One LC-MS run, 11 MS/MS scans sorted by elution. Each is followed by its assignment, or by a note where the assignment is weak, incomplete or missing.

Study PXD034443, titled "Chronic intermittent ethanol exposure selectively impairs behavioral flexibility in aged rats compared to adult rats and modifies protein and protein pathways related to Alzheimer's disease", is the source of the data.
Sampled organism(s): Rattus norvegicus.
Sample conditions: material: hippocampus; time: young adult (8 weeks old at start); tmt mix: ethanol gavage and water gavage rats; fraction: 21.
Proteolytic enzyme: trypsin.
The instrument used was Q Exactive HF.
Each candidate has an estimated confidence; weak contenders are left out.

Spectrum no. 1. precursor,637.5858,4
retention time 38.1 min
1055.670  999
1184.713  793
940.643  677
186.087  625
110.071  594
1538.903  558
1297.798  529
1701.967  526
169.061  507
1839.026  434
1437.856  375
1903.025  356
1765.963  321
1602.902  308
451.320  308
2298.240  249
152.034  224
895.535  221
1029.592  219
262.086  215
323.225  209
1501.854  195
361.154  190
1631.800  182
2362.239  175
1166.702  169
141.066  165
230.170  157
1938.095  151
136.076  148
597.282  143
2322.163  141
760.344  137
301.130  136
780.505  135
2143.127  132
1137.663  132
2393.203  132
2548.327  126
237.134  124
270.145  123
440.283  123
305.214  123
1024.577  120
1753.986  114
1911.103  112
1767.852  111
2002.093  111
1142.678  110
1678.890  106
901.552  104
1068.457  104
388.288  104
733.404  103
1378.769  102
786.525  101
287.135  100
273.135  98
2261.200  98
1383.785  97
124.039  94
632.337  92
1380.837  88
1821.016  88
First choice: GQTC[+57.0215]VVHYTGM[+15.9949]LEDGK[+304.2071]K[+304.2071] (very strong, 98%)
Calculated mass: 2546.3118 Da
Error: +0.9 ppm
Share of listed intensity explained: 70%
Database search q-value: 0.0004
Protein match: Peptidyl-prolyl cis-trans isomerase FKBP1A (Fkbp1a, Q62658)
Protein's organism: Rattus norvegicus
Peak identities:
110.071: imm H
136.076: imm Y
169.061: b2-NH3
186.087: b2
237.134: internal VH
262.086: internal TC[+57.0215]
273.135: internal HY-CO
287.135: b3
301.130: internal HY
305.214: tag ion
361.154: internal TC[+57.0215]V
451.320: y1
940.643: y3
1055.670: y4
1166.702: y5-H2O
1184.713: y5
1297.798: y6
1380.837: y7-CH4SO
1437.856: y8-CH4SO
1501.854: y8
1538.903: y9-CH4SO
1602.902: y9
1701.967: y10-CH4SO
1765.963: y10
1839.026: y11-CH4SO
1903.025: y11
1938.095: y12-CH4SO
2002.093: y12
2261.200: y14
2298.240: y15-CH4SO
2362.239: y15

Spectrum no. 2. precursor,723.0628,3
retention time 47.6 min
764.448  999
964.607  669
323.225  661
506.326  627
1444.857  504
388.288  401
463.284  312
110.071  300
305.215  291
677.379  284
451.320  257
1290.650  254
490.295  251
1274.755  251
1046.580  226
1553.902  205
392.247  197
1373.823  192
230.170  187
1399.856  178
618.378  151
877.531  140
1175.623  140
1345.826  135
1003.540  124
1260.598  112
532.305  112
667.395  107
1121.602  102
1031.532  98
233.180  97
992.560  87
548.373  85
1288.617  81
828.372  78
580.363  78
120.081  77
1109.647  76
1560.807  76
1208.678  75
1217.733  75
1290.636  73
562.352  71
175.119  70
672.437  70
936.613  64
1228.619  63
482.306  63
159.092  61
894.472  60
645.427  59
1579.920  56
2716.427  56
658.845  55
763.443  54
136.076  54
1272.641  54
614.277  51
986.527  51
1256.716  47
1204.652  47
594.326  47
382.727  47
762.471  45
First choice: [+304.2071]-SAC[+47.9847]K[+304.2071]EDIPSEK[+304.2071] (strong, 90%)
Calculated mass: 2166.1660 Da
Error: +0.3 ppm
Share of listed intensity explained: 37%
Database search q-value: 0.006
Protein match: Astrocytic phosphoprotein PEA-15 (Pea15, Q5U318)
Protein's organism: Rattus norvegicus
Peak identities:
305.215: tag ion
382.727: y4^2+
392.247: b1
451.320: y1
463.284: b2
562.352: y2-H2O
580.363: y2
614.277: b3
667.395: y3
677.379: internal K[+304.2071]ED
764.448: y4
828.372: internal C[+47.9847]K[+304.2071]ED
877.531: y5
992.560: y6
1046.580: b4
1121.602: y7
1175.623: b5
1272.641: b6-H2O
1290.650: b6
1553.902: y8

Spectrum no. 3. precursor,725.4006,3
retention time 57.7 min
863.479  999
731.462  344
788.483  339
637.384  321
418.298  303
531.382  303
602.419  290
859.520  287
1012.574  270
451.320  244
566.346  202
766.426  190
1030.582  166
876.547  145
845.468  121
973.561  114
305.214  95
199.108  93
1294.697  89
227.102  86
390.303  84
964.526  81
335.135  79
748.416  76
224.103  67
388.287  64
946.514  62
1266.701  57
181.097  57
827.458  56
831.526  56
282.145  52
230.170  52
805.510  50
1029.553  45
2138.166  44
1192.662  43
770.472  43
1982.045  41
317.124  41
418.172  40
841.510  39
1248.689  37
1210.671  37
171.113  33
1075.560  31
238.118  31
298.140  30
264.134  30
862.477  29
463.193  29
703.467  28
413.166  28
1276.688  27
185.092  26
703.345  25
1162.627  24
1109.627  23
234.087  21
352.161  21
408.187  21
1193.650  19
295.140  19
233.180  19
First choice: [+304.2071]-IIAEGANGPT[-18.0106]TPEADK[+304.2071] (moderate, 80%); alternatively another sequence or form (very weak, 20%)
Peak identities:
171.113: internal TP-CO
181.097: internal PT[-18.0106]
185.092: internal T[-18.0106]T
199.108: internal TP
227.102: internal PE
238.118: internal GPT[-18.0106]
264.134: internal PT[-18.0106]T-H2O
282.145: internal PT[-18.0106]T
298.140: internal PEA
305.214: tag ion
352.161: internal NGPT[-18.0106]
390.303: a1
413.166: internal PEAD
418.298: b1
451.320: y1
531.382: b2
566.346: y2
602.419: b3
637.384: y3
703.467: a4
731.462: b4
748.416: y4-H2O
766.426: y4
770.472: b5-H2O
788.483: b5
831.526: a6
841.510: b6-H2O
845.468: y5-H2O
859.520: b6
863.479: y5
946.514: y6-H2O
964.526: y6
973.561: b7
1012.574: b8-H2O
1029.553: y7-H2O
1030.582: b8
1109.627: b9-H2O
1192.662: b10-H2O
1193.650: b10-NH3
1210.671: b10
1294.697: b11-NH3

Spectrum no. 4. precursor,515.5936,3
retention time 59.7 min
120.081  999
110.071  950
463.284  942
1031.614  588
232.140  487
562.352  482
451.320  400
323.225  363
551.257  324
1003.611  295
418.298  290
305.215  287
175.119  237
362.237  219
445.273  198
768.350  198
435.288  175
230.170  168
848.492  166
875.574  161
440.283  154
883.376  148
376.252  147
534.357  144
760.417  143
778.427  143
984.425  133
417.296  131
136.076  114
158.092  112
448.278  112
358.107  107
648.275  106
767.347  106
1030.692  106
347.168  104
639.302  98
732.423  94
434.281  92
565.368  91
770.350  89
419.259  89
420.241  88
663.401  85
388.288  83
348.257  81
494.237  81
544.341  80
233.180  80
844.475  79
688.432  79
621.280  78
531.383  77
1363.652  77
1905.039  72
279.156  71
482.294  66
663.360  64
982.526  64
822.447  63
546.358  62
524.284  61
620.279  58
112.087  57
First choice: [+304.2071]-GTVTDFS[-18.0106]GFDGR (strong, 90%)
Calculated mass: 1543.7592 Da
Error: -0.1 ppm
Share of listed intensity explained: 45%
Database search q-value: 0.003
Protein match: Annexin A5 (Anxa5, P14668)
Protein's organism: Rattus norvegicus
Peak identities:
112.087: imm R-NH3
120.081: imm F
158.092: y1-NH3
175.119: y1
232.140: y2
305.215: tag ion
347.168: y3
362.237: b1
435.288: a2
445.273: b2-H2O
463.284: b2
494.237: y4
534.357: a3
544.341: b3-H2O
551.257: y5
562.352: b3
620.279: y6
663.401: b4
760.417: b5-H2O
767.347: y7
778.427: b5

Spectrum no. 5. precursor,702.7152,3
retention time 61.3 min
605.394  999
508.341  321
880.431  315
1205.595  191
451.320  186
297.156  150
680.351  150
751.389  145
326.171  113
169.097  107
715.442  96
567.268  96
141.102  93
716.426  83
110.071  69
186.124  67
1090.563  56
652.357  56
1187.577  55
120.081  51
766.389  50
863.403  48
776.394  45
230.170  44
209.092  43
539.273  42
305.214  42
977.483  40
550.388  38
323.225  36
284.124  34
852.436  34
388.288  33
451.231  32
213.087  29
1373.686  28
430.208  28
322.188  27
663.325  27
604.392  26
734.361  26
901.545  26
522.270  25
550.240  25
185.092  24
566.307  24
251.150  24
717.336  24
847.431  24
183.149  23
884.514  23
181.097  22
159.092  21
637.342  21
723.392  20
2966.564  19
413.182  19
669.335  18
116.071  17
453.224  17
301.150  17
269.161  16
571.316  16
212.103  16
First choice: NPFAHLAEPLDPAQPGK[+304.2071] (very strong, 99%)
Calculated mass: 2105.1230 Da
Error: +0.4 ppm
Share of listed intensity explained: 87%
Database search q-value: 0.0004
Protein match: Cytoplasmic aconitate hydratase (Aco1, Q63270)
Protein's organism: Rattus norvegicus
Peak identities:
110.071: imm H
120.081: imm F
141.102: internal PA-CO
169.097: internal PA
185.092: internal DP-CO
212.103: b2
213.087: internal DP
251.150: internal HL
284.124: internal DPA
297.156: internal PAQ
305.214: tag ion
322.188: internal AHL
326.171: internal PLD
413.182: b4-NH3
430.208: b4
451.231: internal HLAE
451.320: y1
453.224: internal PFAH
508.341: y2
539.273: a5
550.240: b5-NH3
566.307: internal PFAHL
567.268: b5
605.394: y3
637.342: internal PFAHLA
652.357: a6
663.325: b6-NH3
680.351: b6
715.442: y4-H2O
716.426: y4-NH3
723.392: a7
734.361: b7-NH3
751.389: b7
852.436: a8
863.403: b8-NH3
880.431: b8
884.514: y6-NH3
901.545: y6
977.483: b9
1090.563: b10
1187.577: b11-H2O
1205.595: b11
1373.686: b13

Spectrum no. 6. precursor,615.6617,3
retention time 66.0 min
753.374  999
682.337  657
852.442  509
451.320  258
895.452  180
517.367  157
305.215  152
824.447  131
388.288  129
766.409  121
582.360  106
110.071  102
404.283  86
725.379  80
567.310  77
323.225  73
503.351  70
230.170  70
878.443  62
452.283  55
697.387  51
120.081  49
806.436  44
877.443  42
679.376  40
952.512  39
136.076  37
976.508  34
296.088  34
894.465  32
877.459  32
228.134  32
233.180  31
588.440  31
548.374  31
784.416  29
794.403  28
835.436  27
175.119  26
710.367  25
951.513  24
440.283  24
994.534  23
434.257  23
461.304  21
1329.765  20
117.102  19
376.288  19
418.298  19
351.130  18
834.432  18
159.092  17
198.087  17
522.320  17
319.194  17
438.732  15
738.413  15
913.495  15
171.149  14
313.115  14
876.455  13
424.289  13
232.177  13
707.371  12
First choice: [+304.2071]-FDDAVVQS[-18.0106]DMK[+304.2071] (strong, 85%); alternatively another sequence or form (very weak, 15%)
Calculated mass: 1843.9635 Da
Error: -0.1 ppm
Share of listed intensity explained: 68%
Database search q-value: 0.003
Peak identities:
120.081: imm F
198.087: internal QS[-18.0106]
228.134: internal VQ
305.215: tag ion
313.115: internal QS[-18.0106]D
424.289: a1
438.732: y5-H2O^2+
451.320: y1
452.283: b1
567.310: b2
582.360: y2
679.376: y3-H2O
682.337: b3
697.387: y3
725.379: a4
753.374: b4
766.409: y4
824.447: a5
834.432: b5-H2O
852.442: b5
876.455: y5-H2O
877.443: y5-NH3
894.465: y5
951.513: b6
976.508: y6-NH3

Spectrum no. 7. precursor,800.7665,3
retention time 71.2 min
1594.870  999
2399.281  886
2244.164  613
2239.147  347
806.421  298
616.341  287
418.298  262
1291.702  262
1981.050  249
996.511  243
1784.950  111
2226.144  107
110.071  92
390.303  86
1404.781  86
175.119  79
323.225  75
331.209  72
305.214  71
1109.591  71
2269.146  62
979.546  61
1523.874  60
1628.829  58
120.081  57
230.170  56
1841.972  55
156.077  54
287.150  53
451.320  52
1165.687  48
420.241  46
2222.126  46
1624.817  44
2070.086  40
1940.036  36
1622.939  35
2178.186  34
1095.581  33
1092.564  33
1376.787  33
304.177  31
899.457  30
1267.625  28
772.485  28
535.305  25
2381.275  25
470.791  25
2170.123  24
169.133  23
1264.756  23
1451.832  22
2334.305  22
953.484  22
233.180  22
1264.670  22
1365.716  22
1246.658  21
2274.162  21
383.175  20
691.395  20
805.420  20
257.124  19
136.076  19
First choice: [+304.2071]-DTGLDFRPVVPPAN[+0.9840]GVEGVR (very strong, 98%)
Calculated mass: 2399.2770 Da
Error: +0.3 ppm
Share of listed intensity explained: 47%
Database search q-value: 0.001
Peak identities:
120.081: imm F
175.119: y1
304.177: internal FR
305.214: tag ion
331.209: y3
420.241: b1
616.341: y6
691.395: b4
806.421: b5
899.457: y9
953.484: b6
996.511: y10
1092.564: b7-NH3
1095.581: y11
1109.591: b7
1291.702: y13
1376.787: a10
1404.781: b10
1594.870: y15
1784.950: b14
1841.972: b15
1981.050: y19
2070.086: b17

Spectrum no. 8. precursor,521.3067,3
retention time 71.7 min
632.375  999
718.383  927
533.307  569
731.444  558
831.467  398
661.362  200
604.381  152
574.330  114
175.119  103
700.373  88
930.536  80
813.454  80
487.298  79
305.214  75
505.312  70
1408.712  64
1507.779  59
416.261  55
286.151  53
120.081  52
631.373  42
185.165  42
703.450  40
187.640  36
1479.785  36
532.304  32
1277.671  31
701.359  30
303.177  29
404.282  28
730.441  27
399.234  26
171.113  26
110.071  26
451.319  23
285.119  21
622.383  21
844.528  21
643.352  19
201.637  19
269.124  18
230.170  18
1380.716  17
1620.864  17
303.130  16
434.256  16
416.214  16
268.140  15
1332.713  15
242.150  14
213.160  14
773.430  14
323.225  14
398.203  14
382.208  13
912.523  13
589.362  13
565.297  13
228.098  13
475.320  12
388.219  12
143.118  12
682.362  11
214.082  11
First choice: [+304.2071]-PMVVLGSSALQR (very strong, 99%)
Calculated mass: 1560.8982 Da
Error: +0.0 ppm
Share of listed intensity explained: 86%
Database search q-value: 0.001
Protein match: NADH-ubiquinone oxidoreductase 75 kDa subunit, mitochondrial (Ndufs1, Q66HF1)
Protein's organism: Rattus norvegicus
Peak identities:
143.118: internal LG-CO
171.113: internal LG
175.119: y1
185.165: internal VL-CO
213.160: internal VL
242.150: internal LQ
286.151: y2-NH3
303.130: internal GSSA
303.177: y2
305.214: tag ion
399.234: y3-NH3
416.261: y3
487.298: y4
505.312: a2
533.307: b2
574.330: y5
604.381: a3
632.375: b3
643.352: y6-H2O
661.362: y6
700.373: y7-H2O
701.359: y7-NH3
703.450: a4
718.383: y7
731.444: b4
813.454: y8-H2O
831.467: y8
844.528: b5
912.523: y9-H2O
930.536: y9

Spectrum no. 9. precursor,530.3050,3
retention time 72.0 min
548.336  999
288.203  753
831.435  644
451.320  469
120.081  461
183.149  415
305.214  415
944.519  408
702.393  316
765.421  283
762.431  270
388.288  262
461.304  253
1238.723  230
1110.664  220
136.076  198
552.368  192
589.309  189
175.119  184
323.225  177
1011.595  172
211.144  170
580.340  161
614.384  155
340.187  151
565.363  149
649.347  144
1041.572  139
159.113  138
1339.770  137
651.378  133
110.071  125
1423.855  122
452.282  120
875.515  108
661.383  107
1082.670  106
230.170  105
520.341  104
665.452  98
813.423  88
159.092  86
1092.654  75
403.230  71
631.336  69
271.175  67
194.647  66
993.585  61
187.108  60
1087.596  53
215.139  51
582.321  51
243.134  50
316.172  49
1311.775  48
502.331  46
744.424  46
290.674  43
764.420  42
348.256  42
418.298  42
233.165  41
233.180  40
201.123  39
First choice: DK[+304.2071]PLELWDIR (very strong, 99%)
Calculated mass: 1587.8945 Da
Error: -0.9 ppm
Share of listed intensity explained: 41%
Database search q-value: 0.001
Peak identities:
159.092: imm W
175.119: y1
271.175: y2-NH3
288.203: y2
305.214: tag ion
340.187: internal PLE
403.230: y3
520.341: a2
548.336: b2
589.309: y4
702.393: y5
813.423: y6-H2O
831.435: y6
944.519: y7
1041.572: y8

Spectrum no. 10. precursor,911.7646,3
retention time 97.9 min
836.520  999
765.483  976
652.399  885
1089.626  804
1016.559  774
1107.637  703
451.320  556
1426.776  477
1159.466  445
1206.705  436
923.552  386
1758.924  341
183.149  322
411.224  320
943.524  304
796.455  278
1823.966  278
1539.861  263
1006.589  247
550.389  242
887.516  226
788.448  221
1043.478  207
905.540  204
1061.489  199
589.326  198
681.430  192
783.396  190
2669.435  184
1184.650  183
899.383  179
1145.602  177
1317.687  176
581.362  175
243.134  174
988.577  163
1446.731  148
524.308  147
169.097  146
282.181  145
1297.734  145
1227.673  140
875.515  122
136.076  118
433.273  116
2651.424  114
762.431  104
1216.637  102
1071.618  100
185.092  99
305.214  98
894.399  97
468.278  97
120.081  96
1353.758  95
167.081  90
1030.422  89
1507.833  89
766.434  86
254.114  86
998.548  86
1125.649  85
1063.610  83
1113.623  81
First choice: [+304.2071]-GASS[+79.9663]PDMEPSYGGGLFDMVK[+304.2071] (moderate, 80%); alternatively [+304.2071]-GAS[+79.9663]SPDMEPSYGGGLFDMVK[+304.2071] (very weak, 15%)
Protein match: Auxilin (Dnajc6, A0A8I6AMT9)
Protein's organism: Rattus norvegicus
Peak identities (top candidate):
120.081: imm F
136.076: imm Y
305.214: tag ion
433.273: b2
451.320: y1
550.389: y2
589.326: b4-H3PO4
681.430: y3
796.455: y4
899.383: b6
943.524: y5
1030.422: b7
1061.489: b8-H3PO4
1113.623: y7
1159.466: b8
1227.673: y9

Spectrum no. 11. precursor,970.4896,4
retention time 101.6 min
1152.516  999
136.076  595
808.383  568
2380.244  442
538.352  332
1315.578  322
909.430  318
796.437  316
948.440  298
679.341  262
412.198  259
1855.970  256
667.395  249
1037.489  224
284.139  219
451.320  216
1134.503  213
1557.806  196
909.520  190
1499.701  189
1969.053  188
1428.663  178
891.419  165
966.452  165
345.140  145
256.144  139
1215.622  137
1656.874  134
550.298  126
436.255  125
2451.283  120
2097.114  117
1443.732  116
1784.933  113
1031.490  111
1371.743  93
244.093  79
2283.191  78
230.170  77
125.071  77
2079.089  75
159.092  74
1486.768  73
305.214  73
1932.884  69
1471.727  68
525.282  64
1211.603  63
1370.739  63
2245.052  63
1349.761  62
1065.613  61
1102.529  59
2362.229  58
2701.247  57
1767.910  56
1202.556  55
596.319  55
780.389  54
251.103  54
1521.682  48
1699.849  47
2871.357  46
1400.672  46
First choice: [+304.2071]-MNEETGADYLAPWQLAQVADGGGLGVIEESK[+304.2071] with a sodium ion in place of a proton (+21.982 Da); the site is not settled (strong, 90%)
Peak identities:
136.076: imm Y
159.092: imm W
244.093: internal NE
256.144: internal PW-CO
284.139: internal PW
305.214: tag ion
345.140: internal TGAD
412.198: internal PWQ
436.255: b1
451.320: y1
525.282: internal PWQL
538.352: y2
550.298: b2
596.319: internal PWQLA
667.395: y3
679.341: b3
780.389: a4
796.437: y4
808.383: b4
891.419: b5-H2O
909.430: b5
909.520: y5
948.440: b6-H2O
966.452: b6
1037.489: b7
1065.613: y7
1134.503: b8-H2O
1152.516: b8
1315.578: b9
1349.761: y11
1400.672: a10
1428.663: b10
1486.768: y12
1499.701: b11
1557.806: y13
1656.874: y14
1767.910: y15-NH3
1784.933: y15
1855.970: y16
1969.053: y17
2079.089: y18-H2O
2097.114: y18
2283.191: y19
2362.229: y20-H2O
2380.244: y20
2451.283: y21
2701.247: b23
2871.357: b25